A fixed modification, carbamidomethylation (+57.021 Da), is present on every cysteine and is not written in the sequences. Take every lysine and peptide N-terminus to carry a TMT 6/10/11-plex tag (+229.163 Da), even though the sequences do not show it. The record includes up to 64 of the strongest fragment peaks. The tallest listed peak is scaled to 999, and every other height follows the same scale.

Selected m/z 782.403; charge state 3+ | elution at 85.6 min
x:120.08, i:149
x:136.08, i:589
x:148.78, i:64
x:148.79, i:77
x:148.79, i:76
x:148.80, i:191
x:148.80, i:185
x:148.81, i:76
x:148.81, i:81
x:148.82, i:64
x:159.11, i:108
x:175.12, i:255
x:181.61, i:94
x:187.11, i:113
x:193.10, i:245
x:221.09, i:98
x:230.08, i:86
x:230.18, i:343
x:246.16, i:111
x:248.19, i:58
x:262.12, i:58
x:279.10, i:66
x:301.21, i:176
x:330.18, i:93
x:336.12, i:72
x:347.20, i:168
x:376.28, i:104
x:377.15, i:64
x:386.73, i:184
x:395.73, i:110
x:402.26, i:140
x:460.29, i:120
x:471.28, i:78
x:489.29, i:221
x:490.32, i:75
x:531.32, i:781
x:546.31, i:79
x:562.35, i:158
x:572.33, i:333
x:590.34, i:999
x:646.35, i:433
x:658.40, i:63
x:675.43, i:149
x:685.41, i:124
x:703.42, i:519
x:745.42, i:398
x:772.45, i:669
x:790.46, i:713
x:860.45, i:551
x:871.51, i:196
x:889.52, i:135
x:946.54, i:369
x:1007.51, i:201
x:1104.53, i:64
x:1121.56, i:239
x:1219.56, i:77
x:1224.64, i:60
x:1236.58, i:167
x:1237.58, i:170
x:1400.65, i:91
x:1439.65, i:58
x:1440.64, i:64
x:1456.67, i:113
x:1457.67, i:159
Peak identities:
175.12 y1 +R
246.16 y2 +A
347.20 y3 +T
460.29 y4 +L
531.32 y5 +A
646.35 y6 +D
745.42 y7 +V
860.45 y8 +D
1007.51 y9 +F
1121.56 y10 +N
1236.58 y11 +D
1456.67 y13 +GY
590.34 b4
703.42 b5 +I
790.46 b6 +S
889.52 b7 +V
946.54 b8 +G
1224.64 b10 +YD
330.18 y3-NH3
1104.53 y10-NH3
1219.56 y11-NH3
1439.65 y13-NH3
685.41 b5-H2O
772.45 b6-H2O
871.51 b7-H2O
159.11 internal SV-CO
187.11 internal SV
193.10 internal GY-CO
221.09 internal GY
230.08 internal DN
262.12 internal NF
279.10 internal YD
336.12 internal GYD
377.15 internal DNF
120.08 imm F
136.08 imm Y
1237.58 y11 M+1
1440.64 y13-NH3 M+1
1457.67 y13 M+1
First choice: ATSTISVGYDNFDVDALTAR (confident)
PTMs: only the fixed ones
Monoisotopic mass: 2344.1750 Da
Explained intensity: 75%
Cleavages seen: 16 of 19
From protein: Glyoxylate/hydroxypyruvate reductase B (tkrA, P58220)
Position in protein: 69-88
Protein's organism: Escherichia coli
Observed mass: 2344.187 Da
Residues the ladder does not order: A1-T4

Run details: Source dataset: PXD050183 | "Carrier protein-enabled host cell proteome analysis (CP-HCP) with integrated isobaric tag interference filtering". Sample origin: Escherichia coli. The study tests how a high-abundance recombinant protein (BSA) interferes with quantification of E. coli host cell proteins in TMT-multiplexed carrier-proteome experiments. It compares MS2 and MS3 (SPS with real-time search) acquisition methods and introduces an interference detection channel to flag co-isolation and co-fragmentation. Conditions of this sample: strain: DH5-alpha; material: cell lysate digest; medium: LB broth. Proteins were proteolysed with trypsin. Spectra from Orbitrap Fusion, fragmentation method HCD.